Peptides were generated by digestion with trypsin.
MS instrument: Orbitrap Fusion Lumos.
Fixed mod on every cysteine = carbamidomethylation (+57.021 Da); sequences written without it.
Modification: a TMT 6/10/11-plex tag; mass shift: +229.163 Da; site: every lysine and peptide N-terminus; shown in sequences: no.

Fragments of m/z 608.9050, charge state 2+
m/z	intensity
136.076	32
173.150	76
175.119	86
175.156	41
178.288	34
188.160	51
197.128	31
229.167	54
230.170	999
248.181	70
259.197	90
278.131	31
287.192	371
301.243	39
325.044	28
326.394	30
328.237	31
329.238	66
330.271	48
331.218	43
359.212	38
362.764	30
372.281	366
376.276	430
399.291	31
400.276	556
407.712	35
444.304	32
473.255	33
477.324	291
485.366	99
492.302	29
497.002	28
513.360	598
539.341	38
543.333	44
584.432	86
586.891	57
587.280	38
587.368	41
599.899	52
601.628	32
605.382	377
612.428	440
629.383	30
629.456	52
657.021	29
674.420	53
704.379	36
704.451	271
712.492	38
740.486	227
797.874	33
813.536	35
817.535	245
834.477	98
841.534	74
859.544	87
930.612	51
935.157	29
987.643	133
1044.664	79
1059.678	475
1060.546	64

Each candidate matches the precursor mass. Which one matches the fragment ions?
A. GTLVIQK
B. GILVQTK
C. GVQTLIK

The answer is B. Ion matches (b and y): 4 for A, 12 for B and 4 for C.

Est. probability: 0.99
Peak identities: whole tag 230.170; b(3) 513.360; b(2) 400.276; b(4) 612.428; y(1) 376.276; y(3) 605.382; b(1) 287.192; a(2) 372.281; y(2) 477.324; y(4) 704.451; y(5) 817.535; b(5) 740.486; a(3) 485.366; a(1) 259.197; a(4) 584.432; b(6) 841.534; prec-H2O++ 599.899; y(6) 930.612; y(3)-H2O 587.368; a(5) 712.492; a(6) 813.536